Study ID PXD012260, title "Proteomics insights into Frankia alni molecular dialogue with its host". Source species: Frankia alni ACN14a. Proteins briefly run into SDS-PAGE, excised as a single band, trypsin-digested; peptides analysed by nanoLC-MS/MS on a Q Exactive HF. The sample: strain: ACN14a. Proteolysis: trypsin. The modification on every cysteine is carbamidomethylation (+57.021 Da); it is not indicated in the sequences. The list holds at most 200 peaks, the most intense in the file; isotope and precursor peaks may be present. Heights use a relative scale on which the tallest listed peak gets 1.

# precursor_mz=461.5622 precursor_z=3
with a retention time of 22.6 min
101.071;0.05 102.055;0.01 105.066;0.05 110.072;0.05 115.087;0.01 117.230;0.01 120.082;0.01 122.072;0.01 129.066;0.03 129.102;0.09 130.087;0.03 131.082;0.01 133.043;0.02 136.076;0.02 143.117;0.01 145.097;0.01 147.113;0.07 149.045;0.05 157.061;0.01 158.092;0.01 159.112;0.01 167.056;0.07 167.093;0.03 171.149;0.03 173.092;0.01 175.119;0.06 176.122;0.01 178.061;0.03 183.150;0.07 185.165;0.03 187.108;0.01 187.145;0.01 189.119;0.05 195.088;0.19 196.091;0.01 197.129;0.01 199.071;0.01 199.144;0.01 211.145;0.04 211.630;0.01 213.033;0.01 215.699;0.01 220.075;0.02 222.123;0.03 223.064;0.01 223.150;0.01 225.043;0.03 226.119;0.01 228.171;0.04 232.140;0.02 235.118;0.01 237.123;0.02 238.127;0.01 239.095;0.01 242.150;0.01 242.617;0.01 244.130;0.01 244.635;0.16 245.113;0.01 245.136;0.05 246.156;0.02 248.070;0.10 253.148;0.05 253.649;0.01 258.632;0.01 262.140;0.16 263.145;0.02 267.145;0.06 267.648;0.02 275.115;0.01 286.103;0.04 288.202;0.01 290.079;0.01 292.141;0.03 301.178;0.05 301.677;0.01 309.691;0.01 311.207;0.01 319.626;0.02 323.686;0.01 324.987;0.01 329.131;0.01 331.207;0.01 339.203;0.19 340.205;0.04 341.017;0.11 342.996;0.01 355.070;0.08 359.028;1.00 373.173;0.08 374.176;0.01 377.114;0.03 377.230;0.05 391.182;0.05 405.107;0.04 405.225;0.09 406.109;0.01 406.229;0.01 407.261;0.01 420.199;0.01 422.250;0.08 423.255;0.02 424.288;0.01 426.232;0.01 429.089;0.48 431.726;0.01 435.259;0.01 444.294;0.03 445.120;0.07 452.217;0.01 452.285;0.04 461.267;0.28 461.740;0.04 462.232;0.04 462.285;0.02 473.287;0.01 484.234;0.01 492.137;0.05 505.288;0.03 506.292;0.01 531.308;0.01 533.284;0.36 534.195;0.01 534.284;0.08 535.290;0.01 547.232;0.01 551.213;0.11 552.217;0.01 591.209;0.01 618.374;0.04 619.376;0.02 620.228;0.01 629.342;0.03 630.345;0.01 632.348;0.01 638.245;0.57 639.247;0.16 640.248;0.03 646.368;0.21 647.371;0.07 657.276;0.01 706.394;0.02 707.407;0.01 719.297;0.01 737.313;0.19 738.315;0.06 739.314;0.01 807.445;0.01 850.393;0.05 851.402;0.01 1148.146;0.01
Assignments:
| m/z | ion |
|---|---|
| 147.113 | y1 |
| 262.140 | y2 |
| 391.182 | y3 |
| 551.213 | y4 |
| 638.245 | y5 |
| 319.626 | y5++ |
| 737.313 | y6 |
| 850.393 | y7 |
| 195.088 | b2 |
| 292.141 | b3 |
| 405.225 | b4 |
| 533.284 | b5 |
| 267.145 | b5++ |
| 646.368 | b6 |
| 323.686 | b6++ |
| 129.102 | y1-H2O |
| 130.087 | y1-NH3 |
| 244.130 | y2-H2O |
| 245.113 | y2-NH3 |
| 373.173 | y3-H2O |
| 719.297 | y6-H2O |
| 258.632 | b5-NH3++ |
| 629.342 | b6-NH3 |
| 167.093 | a2 |
| 377.230 | a4 |
| 505.288 | a5 |
| 618.374 | a6 |
| 339.203 | int. PIQ |
| 377.114 | int. SCE |
| 405.107 | int. CED |
| 452.285 | int. PIQI |
| 492.137 | int. SCED |
| 101.071 | immonium Q |
| 102.055 | immonium E |
| 110.072 | immonium H |
| 133.043 | immonium C(cam) |
| 196.091 | b2 isotope |
| 263.145 | y2 isotope |
| 267.648 | b5++ isotope |
| 340.205 | int. PIQ isotope |
| 374.176 | y3-H2O isotope |
| 406.109 | int. CED isotope |
| 406.229 | b4 isotope |
| 506.292 | a5 isotope |
| 534.284 | b5 isotope |
| 535.290 | b5 2nd isotope |
| 552.217 | y4 isotope |
| 619.376 | a6 isotope |
| 630.345 | b6-NH3 isotope |
| 639.247 | y5 isotope |
| 640.248 | y5 2nd isotope |
| 647.371 | b6 isotope |
| 738.315 | y6 isotope |
| 739.314 | y6 2nd isotope |
| 851.402 | y7 isotope |
Candidate sequences:
1. GHPIQIVSCEDK 99%
PTMs: only the fixed ones
Calculated monoisotopic mass: 1381.6660 Da
Mass error: -0.9 ppm
Share of listed intensity explained: 48%
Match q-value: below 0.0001
Protein match: Amino acid ABC transporter (FRAAL3532, Q0RJY5)
Precursor neutral mass: 1381.665 Da